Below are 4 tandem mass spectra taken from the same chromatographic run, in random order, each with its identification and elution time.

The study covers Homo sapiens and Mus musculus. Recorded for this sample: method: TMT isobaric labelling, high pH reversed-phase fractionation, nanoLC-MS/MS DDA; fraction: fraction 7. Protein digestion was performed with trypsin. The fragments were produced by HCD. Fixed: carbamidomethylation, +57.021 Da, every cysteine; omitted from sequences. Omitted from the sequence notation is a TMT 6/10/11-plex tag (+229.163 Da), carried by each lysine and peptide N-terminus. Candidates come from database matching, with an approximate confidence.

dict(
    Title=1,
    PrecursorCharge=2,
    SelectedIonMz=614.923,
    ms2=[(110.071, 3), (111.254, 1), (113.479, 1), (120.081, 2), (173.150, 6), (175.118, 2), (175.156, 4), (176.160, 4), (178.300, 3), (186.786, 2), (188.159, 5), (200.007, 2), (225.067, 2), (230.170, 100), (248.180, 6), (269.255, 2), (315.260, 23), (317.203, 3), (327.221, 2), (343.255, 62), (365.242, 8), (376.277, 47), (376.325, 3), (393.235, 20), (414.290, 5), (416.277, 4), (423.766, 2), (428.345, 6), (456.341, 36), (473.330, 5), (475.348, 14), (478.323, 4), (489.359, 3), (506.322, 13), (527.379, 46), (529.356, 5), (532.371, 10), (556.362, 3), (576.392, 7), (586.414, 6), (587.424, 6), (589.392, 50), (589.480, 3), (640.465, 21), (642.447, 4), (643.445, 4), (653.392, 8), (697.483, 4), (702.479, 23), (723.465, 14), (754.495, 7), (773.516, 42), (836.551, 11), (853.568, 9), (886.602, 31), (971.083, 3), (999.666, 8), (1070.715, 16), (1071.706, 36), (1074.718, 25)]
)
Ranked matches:
* LIAIGGVK (confidence 99%)
Peak labels: 376.277 = y1+ +K, 475.348 = y2+ +V, 532.371 = y3+ +G, 589.392 = y4+ +G, 702.479 = y5+ +I, 773.516 = y6+ +A, 886.602 = y7+ +I, 343.255 = b1+ +L, 456.341 = b2+ +I, 527.379 = b3+ +A, 640.465 = b4+ +I, 697.483 = b5+ +G, 754.495 = b6+ +G, 853.568 = b7+ +V, 315.260 = a1+, 428.345 = a2+, 230.170 = tag ion
Elution time: 71.4 minutes

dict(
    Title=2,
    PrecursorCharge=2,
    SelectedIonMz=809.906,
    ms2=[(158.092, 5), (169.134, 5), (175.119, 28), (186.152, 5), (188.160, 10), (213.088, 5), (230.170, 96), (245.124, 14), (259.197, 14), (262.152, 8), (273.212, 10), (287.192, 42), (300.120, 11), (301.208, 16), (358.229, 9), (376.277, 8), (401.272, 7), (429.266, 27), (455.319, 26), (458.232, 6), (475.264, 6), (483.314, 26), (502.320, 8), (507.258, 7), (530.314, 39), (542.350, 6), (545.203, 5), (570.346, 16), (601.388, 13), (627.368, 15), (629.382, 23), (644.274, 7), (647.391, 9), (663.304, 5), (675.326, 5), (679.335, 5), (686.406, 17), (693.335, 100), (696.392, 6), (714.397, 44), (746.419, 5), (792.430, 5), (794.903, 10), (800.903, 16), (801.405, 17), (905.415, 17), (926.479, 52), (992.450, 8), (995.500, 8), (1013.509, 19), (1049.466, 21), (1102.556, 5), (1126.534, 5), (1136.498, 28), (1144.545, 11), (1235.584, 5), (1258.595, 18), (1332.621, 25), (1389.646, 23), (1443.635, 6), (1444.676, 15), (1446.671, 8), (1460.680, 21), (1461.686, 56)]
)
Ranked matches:
* GPVSGSPDSMNVSR (confidence 99%)
Peak labels: 175.119 = y1+ +R, 262.152 = y2+ +S, 475.264 = y4+ +NV, 693.335 = y6+ +SM, 905.415 = y8+ +PD, 992.450 = y9+ +S, 1049.466 = y10+ +G, 1136.498 = y11+ +S, 1235.584 = y12+ +V, 1332.621 = y13+ +P, 287.192 = b1+ +G, 483.314 = b3+ +PV, 570.346 = b4+ +S, 627.368 = b5+ +G, 714.397 = b6+ +S, 926.479 = b8+ +PD, 1013.509 = b9+ +S, 1144.545 = b10+ +M, 1258.595 = b11+ +N, 1444.676 = b13+ +VS, 158.092 = y1-NH3+, 245.124 = y2-NH3+, 458.232 = y4-NH3+, 675.326 = y6-H2O+, 696.392 = b6-H2O+, 995.500 = b9-H2O+, 1126.534 = b10-H2O+, 259.197 = a1+, 455.319 = a3+, 542.350 = a4+, 686.406 = a6+, 800.903 = p-H2O++, 213.088 = int. PD, 300.120 = int. SPD, 545.203 = int. PDSMN, 644.274 = int. PDSMNV, 230.170 = tag ion, 801.405 = p-H2O++ 13C
Elution time: 34.0 minutes

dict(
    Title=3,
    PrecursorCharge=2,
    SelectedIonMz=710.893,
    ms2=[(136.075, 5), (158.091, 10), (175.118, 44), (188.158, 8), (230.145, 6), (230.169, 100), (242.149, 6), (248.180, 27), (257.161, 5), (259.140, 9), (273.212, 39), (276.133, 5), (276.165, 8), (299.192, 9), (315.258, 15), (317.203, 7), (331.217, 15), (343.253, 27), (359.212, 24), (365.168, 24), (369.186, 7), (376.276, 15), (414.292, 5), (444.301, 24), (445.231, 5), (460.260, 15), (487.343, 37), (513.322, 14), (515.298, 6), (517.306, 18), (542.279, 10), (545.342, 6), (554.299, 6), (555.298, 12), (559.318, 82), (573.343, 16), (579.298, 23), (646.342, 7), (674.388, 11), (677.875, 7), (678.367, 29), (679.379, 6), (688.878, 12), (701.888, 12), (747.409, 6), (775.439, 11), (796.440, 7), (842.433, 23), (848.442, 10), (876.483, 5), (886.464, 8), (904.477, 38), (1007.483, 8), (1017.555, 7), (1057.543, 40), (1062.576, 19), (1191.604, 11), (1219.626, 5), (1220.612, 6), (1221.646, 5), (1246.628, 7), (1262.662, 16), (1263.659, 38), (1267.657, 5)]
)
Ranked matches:
* ETLTTELQTR (confidence 99%)
Peak labels: 175.118 = y1+ +R, 276.165 = y2+ +T, 517.306 = y4+ +LQ, 646.342 = y5+ +E, 848.442 = y7+ +TT, 1062.576 = y9+ +TL, 359.212 = b1+ +E, 460.260 = b2+ +T, 573.343 = b3+ +L, 674.388 = b4+ +T, 775.439 = b5+ +T, 904.477 = b6+ +E, 1017.555 = b7+ +L, 158.091 = y1-NH3+, 259.140 = y2-NH3+, 886.464 = b6-H2O+, 331.217 = a1+, 545.342 = a3+, 876.483 = a6+, 701.888 = p-H2O++, 230.169 = tag ion
Elution time: 46.5 minutes

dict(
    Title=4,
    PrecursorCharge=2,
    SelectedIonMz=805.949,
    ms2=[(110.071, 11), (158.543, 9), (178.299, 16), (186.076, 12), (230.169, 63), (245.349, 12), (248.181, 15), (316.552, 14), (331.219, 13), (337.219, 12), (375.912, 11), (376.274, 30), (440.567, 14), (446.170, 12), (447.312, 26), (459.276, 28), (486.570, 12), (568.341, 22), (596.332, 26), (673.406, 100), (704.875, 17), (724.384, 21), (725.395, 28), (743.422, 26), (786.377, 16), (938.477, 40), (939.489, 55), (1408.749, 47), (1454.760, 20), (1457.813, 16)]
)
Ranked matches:
* TQHQVDPEAK (confidence 99%)
Peak labels: 376.274 = y1+ +K, 447.312 = y2+ +A, 673.406 = y4+ +PE, 331.219 = b1+ +T, 459.276 = b2+ +Q, 596.332 = b3+ +H, 724.384 = b4+ +Q, 938.477 = b6+ +VD, 568.341 = a3+, 110.071 = H immonium, 230.169 = tag ion
Elution time: 21.7 minutes